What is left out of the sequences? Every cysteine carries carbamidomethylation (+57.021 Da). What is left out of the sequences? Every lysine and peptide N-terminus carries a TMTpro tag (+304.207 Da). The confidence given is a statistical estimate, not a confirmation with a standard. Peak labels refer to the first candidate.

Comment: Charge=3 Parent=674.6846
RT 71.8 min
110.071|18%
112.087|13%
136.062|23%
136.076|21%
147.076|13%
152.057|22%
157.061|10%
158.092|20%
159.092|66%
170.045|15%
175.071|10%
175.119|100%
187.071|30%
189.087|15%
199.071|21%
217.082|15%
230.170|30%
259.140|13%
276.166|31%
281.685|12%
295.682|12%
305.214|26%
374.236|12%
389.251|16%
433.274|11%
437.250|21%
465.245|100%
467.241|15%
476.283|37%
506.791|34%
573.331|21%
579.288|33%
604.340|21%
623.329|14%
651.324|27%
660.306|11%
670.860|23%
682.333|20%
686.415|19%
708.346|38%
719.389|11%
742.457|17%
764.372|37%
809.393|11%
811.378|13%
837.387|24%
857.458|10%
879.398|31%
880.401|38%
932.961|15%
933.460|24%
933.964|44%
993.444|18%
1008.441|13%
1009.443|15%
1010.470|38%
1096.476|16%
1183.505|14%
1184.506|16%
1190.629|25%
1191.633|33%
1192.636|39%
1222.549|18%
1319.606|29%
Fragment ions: {"y1": 175.12, "y8": 1010.47, "b6(2+)": 506.79, "y11": 1319.61, "intact tag": 305.21, "b9(2+)": 670.86, "b2-17": 573.33, "imm Y": 136.08, "y5": 682.33, "y1-17": 158.09, "b3-17": 686.42, "y8-17": 993.44, "y10": 1222.55, "y6": 811.38, "imm R-17": 112.09, "b2(2+)": 295.68, "y11(2+)": 660.31}
Top hit: RELPPDQAEYCIAR
Conf.: 99%
Runners-up: -
Theoretical neutral mass: 2021.0325 Da | Bonds covered: 7 of 13 | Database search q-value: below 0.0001 | Neutral mass: 2021.032 Da
Likely co-fragmented peptide: CWGESSEDCQSLTR (3+), giving y2 276.17, y3 389.25, y4 476.28, y5 604.34, b2 651.32, b3 708.35, y6 764.37, b4 837.39, y7 879.40, y8 1008.44

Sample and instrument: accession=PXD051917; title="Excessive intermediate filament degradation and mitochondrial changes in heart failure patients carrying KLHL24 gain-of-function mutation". The sample analysed here came from Homo sapiens. Peptides were produced with trypsin as the protease. For these measurements the instrument was Orbitrap Exploris 480 and fragmentation was done by HCD.